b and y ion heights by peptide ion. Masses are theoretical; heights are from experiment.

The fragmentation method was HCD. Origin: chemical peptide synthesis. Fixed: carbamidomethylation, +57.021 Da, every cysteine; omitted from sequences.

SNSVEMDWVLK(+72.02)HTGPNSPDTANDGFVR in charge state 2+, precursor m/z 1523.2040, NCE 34
pico 175.119 intens. 30 <y1> | pico 202.082 intens. 15 <b2> | pico 478.277 intens. 100 <y4> | pico 879.432 intens. 30 <y8> | pico 949.372 intens. 20 <b8> | pico 999.487 intens. 35 <y18^2> | pico 1026.478 intens. 21 <b18^2> | pico 1547.708 intens. 23 <y15>

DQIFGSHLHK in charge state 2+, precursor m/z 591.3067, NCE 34
pico 147.113 intens. 24 <y1> | pico 244.093 intens. 100 <b2> | pico 284.172 intens. 15 <y2> | pico 311.177 intens. 2 <y5^2> | pico 357.177 intens. 12 <b3> | pico 397.256 intens. 5 <y3> | pico 413.222 intens. 4 <y7^2> | pico 469.764 intens. 2 <y8^2> | pico 534.315 intens. 4 <y4> | pico 621.347 intens. 4 <y5>
pico 648.299 intens. 1 <b6> | pico 678.368 intens. 29 <y6> | pico 785.358 intens. 2 <b7> | pico 825.437 intens. 56 <y7> | pico 898.442 intens. 3 <b8> | pico 938.521 intens. 23 <y8> | pico 1035.501 intens. 3 <b9>

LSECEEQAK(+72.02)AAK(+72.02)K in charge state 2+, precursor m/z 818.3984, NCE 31
pico 147.113 intens. 51 <y1> | pico 201.123 intens. 33 <b2> | pico 330.166 intens. 14 <b3> | pico 347.229 intens. 64 <y2> | pico 418.266 intens. 53 <y3> | pico 444.761 intens. 1 <y7^2> | pico 489.303 intens. 100 <y4> | pico 490.197 intens. 2 <b4> | pico 689.419 intens. 56 <y5> | pico 748.282 intens. 1 <b6>
pico 760.456 intens. 75 <y6> | pico 761.856 intens. 1 <y12^2> | pico 888.515 intens. 36 <y7> | pico 1017.557 intens. 51 <y8> | pico 1146.600 intens. 36 <y9>

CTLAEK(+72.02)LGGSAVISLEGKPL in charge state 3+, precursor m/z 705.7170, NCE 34
pico 229.155 intens. 100 <y2> | pico 357.250 intens. 6 <y3> | pico 414.271 intens. 18 <y4> | pico 473.239 intens. 6 <b8^2> | pico 501.750 intens. 11 <b9^2> | pico 543.314 intens. 19 <y5> | pico 656.398 intens. 11 <y6> | pico 743.430 intens. 28 <y7> | pico 856.514 intens. 14 <y8> | pico 945.471 intens. 16 <b8>
pico 955.582 intens. 7 <y9> | pico 1002.492 intens. 6 <b9> | pico 1227.694 intens. 7 <y13>

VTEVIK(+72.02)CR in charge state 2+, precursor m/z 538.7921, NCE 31
pico 175.119 intens. 100 <y1> | pico 201.123 intens. 85 <b2> | pico 330.166 intens. 42 <b3> | pico 335.150 intens. 4 <y2> | pico 429.234 intens. 17 <b4> | pico 451.736 intens. 7 <b7^2> | pico 535.266 intens. 9 <y3> | pico 542.318 intens. 5 <b5> | pico 747.418 intens. 4 <y5> | pico 876.461 intens. 3 <y6>

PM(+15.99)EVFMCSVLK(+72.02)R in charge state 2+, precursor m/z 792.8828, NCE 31
pico 175.119 intens. 63 <y1> | pico 245.095 intens. 100 <b2> | pico 374.138 intens. 77 <b3> | pico 375.235 intens. 36 <y2> | pico 473.206 intens. 55 <b4> | pico 483.249 intens. 2 <y7^2> | pico 488.319 intens. 20 <y3> | pico 556.783 intens. 6 <y8^2> | pico 587.388 intens. 5 <y4> | pico 620.275 intens. 7 <b5>
pico 674.420 intens. 22 <y5> | pico 751.315 intens. 1 <b6> | pico 1211.628 intens. 1 <y9>

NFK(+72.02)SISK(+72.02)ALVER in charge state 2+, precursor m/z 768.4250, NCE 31
pico 175.119 intens. 17 <y1> | pico 262.119 intens. 14 <b2> | pico 304.162 intens. 19 <y2> | pico 394.237 intens. 1 <y6^2> | pico 403.230 intens. 19 <y3> | pico 437.753 intens. 1 <y7^2> | pico 462.235 intens. 52 <b3> | pico 494.295 intens. 1 <y8^2> | pico 516.314 intens. 13 <y4> | pico 549.267 intens. 7 <b4>
pico 587.351 intens. 21 <y5> | pico 637.869 intens. 4 <y10^2> | pico 662.351 intens. 1 <b5> | pico 681.369 intens. 1 <b11^2> | pico 711.404 intens. 1 <y11^2> | pico 749.383 intens. 1 <b6> | pico 787.467 intens. 17 <y6> | pico 874.499 intens. 67 <y7> | pico 949.499 intens. 1 <b7> | pico 987.583 intens. 30 <y8>
pico 1020.536 intens. 1 <b8> | pico 1074.615 intens. 100 <y9> | pico 1133.620 intens. 1 <b9> | pico 1232.688 intens. 1 <b10> | pico 1274.731 intens. 32 <y10> | pico 1421.800 intens. 1 <y11>

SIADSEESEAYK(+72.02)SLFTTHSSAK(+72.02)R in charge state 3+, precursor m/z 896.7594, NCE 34
pico 175.119 intens. 43 <y1> | pico 201.123 intens. 99 <b2> | pico 272.160 intens. 21 <b3> | pico 375.235 intens. 17 <y2> | pico 387.187 intens. 15 <b4> | pico 446.272 intens. 9 <y3> | pico 474.219 intens. 6 <b5> | pico 480.249 intens. 8 <y8^2> | pico 533.304 intens. 19 <y4> | pico 553.783 intens. 11 <y9^2>
pico 610.325 intens. 5 <y10^2> | pico 620.336 intens. 34 <y5> | pico 653.841 intens. 7 <y11^2> | pico 753.899 intens. 20 <y12^2> | pico 757.395 intens. 53 <y6> | pico 835.431 intens. 23 <y13^2> | pico 858.443 intens. 37 <y7> | pico 870.949 intens. 27 <y14^2> | pico 935.471 intens. 16 <y15^2> | pico 959.490 intens. 65 <y8>
pico 978.987 intens. 29 <y16^2> | pico 1043.508 intens. 16 <y17^2> | pico 1106.559 intens. 81 <y9> | pico 1151.545 intens. 16 <y19^2> | pico 1209.059 intens. 9 <y20^2> | pico 1219.643 intens. 39 <y10> | pico 1244.577 intens. 22 <y21^2> | pico 1306.675 intens. 100 <y11> | pico 1506.791 intens. 40 <y12> | pico 1669.854 intens. 20 <y13>
pico 1740.891 intens. 10 <y14>

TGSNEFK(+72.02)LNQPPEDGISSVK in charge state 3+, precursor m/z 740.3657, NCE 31
pico 147.113 intens. 24 <y1> | pico 159.076 intens. 12 <b2> | pico 246.108 intens. 4 <b3> | pico 246.181 intens. 6 <y2> | pico 333.213 intens. 3 <y3> | pico 360.151 intens. 3 <b4> | pico 418.693 intens. 10 <b7^2> | pico 420.245 intens. 16 <y4> | pico 466.240 intens. 13 <y9^2> | pico 489.194 intens. 15 <b5>
pico 514.767 intens. 100 <y10^2> | pico 590.351 intens. 16 <y6> | pico 596.286 intens. 8 <b10^2> | pico 635.817 intens. 1 <y12^2> | pico 636.262 intens. 7 <b6> | pico 705.378 intens. 20 <y7> | pico 834.420 intens. 7 <y8> | pico 836.378 intens. 20 <b7> | pico 900.426 intens. 5 <b16^2> | pico 931.473 intens. 50 <y9>
pico 949.463 intens. 10 <b8> | pico 987.458 intens. 1 <b18^2> | pico 1028.526 intens. 58 <y10> | pico 1036.992 intens. 2 <b19^2> | pico 1063.505 intens. 1 <b9> | pico 1156.584 intens. 1 <y11> | pico 1191.564 intens. 5 <b10> | pico 1270.627 intens. 1 <y12> | pico 1288.617 intens. 1 <b11> | pico 1383.711 intens. 2 <y13>

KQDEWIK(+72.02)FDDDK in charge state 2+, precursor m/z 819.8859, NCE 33
pico 147.113 intens. 58 <y1> | pico 257.161 intens. 18 <b2> | pico 262.140 intens. 63 <y2> | pico 372.188 intens. 39 <b3> | pico 377.167 intens. 32 <y3> | pico 492.194 intens. 37 <y4> | pico 501.230 intens. 8 <b4> | pico 639.262 intens. 69 <y5> | pico 687.310 intens. 20 <b5> | pico 746.833 intens. 9 <b11^2>
pico 800.394 intens. 25 <b6> | pico 839.378 intens. 100 <y6> | pico 952.462 intens. 45 <y7> | pico 1000.510 intens. 25 <b7> | pico 1138.542 intens. 38 <y8> | pico 1147.578 intens. 6 <b8> | pico 1262.605 intens. 10 <b9> | pico 1267.584 intens. 18 <y9> | pico 1377.632 intens. 12 <b10> | pico 1382.611 intens. 56 <y10>
pico 1492.659 intens. 13 <b11> | pico 1510.670 intens. 17 <y11>